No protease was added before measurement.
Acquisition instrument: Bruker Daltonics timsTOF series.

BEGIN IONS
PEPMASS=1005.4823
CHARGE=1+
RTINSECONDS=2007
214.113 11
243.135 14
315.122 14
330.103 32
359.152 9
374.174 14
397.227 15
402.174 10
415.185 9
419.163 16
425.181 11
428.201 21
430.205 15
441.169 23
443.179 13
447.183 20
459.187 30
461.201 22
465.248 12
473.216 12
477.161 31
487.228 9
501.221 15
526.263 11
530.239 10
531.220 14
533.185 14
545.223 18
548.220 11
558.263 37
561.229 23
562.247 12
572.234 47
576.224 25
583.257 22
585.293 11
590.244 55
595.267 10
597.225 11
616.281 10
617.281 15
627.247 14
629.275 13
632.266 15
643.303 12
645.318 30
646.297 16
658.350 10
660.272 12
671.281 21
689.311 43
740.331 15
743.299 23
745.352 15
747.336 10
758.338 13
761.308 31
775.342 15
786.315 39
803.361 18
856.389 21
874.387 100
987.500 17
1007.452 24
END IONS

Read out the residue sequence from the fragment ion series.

Given a precursor m/z of 1005.4823 and a charge of 1+, the neutral mass equals 1004.475 Da.

For the b series, read from the N-terminus and start from a proton (1.007):
b2 243.135: +242.128 = a gap consistent with E + L/I, or K + N
b3 374.174: +131.039 = M
b4 461.201: +87.027 = S
b5 590.244: +129.043 = E
b6 689.311: +99.067 = V
b7 803.361: +114.050 = N
b8 874.387: +71.026 = A
Beyond the last b ion, up to the whole peptide (MH+, less water): 113.08 = L/I

Combined: (242.128 Da)MSEVNAL. These steps give only the mass of each gap. Leu and Ile weigh the same, so both are written L.

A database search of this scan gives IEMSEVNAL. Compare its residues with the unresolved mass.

242.128 Da is IE, whose residues add up to 242.127.
The whole peptide comes to 1004.485 Da, against 1004.475 measured.

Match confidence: near certain
Matched peaks: 243.135 b2, 374.174 b3, 447.183 internal-MSEV, 461.201 b4, 477.161 internal-EMSE, 562.247 a5, 572.234 b5-H2O, 590.244 b5, 689.311 b6, 745.352 y7-H2O, 786.315 b7-NH3, 803.361 b7, 856.389 b8-H2O, 874.387 b8